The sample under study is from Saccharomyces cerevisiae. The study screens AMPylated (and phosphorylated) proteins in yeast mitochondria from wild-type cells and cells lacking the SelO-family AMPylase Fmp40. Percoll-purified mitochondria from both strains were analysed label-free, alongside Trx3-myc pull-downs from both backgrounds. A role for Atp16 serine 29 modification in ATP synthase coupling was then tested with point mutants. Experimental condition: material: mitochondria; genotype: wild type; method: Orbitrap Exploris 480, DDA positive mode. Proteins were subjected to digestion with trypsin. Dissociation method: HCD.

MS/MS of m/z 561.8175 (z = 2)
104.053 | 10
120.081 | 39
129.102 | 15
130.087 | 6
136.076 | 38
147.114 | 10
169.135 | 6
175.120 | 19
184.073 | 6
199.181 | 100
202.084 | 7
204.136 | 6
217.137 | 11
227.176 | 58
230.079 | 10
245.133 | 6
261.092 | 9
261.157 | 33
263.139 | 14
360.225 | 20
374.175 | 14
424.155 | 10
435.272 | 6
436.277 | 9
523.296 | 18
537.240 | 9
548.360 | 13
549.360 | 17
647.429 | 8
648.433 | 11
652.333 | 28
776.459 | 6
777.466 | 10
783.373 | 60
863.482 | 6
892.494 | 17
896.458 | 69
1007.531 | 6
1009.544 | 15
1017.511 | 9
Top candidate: ILIMEYVGGK (confident)
Modified residues: none | Theoretical neutral mass: 1121.6155 Da | Precursor error: +4.4 ppm | Bonds covered: 8 of 9 | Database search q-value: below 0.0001 | From protein: ABC1 family protein MCP2 (MCP2, Q06567) | Residues: 295-304 | Protein's organism: Saccharomyces cerevisiae | Observed mass: 1121.620 Da
Peak identities: immonium M = 104.053; y1-H2O = 129.102; y1-NH3 = 130.087; immonium Y = 136.076; y1 = 147.114; a2 = 199.181; y2 = 204.136; internal IM-CO = 217.137; b2 = 227.176; internal IM = 245.133; internal ME = 261.092; y3 = 261.157; internal YV = 263.139; y4 = 360.225; internal IME = 374.175; internal MEY = 424.155; internal IMEY = 537.240; y6 = 652.333; y7 = 783.373; y8 = 896.458; y9 = 1009.544